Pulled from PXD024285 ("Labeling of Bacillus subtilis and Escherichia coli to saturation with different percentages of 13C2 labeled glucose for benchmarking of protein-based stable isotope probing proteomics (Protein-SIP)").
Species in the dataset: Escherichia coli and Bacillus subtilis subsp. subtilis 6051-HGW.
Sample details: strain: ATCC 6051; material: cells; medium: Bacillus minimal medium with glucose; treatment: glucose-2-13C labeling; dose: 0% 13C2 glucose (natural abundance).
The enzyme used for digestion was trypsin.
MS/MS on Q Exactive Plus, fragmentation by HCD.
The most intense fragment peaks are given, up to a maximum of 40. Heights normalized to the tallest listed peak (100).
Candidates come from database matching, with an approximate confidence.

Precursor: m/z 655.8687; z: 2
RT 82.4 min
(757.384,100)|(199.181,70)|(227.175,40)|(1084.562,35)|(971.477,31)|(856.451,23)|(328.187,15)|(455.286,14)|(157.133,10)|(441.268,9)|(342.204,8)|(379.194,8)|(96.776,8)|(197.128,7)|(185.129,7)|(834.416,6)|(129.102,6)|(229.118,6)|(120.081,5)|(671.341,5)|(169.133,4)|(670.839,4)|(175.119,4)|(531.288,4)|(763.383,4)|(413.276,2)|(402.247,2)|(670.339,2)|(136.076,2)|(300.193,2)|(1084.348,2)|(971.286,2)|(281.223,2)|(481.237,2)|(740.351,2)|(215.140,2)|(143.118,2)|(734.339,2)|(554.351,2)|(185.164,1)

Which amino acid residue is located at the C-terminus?
Arginine (R)

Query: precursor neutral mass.
Taking the proton mass 1.00728 off the m/z and then multiplying by 2 gives 1309.723 Da.

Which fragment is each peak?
[(169.133, "int VP-CO"), (175.119, "y1"), (197.128, "int VP"), (199.181, "a2"), (227.175, "b2"), (229.118, "int ID"), (328.187, "int IDV"), (342.204, "int IID"), (379.194, "y6++"), (402.247, "y3"), (441.268, "int IIDV"), (455.286, "b4"), (531.288, "y4"), (554.351, "b5"), (740.351, "y6-NH3"), (757.384, "y6"), (856.451, "y7"), (971.477, "y8"), (1084.562, "y9")]

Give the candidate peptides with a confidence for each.
LIIDVPEENLR [99%]

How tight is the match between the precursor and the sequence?
Calculation gives m/z 655.8694, hence an error of -1.0 ppm.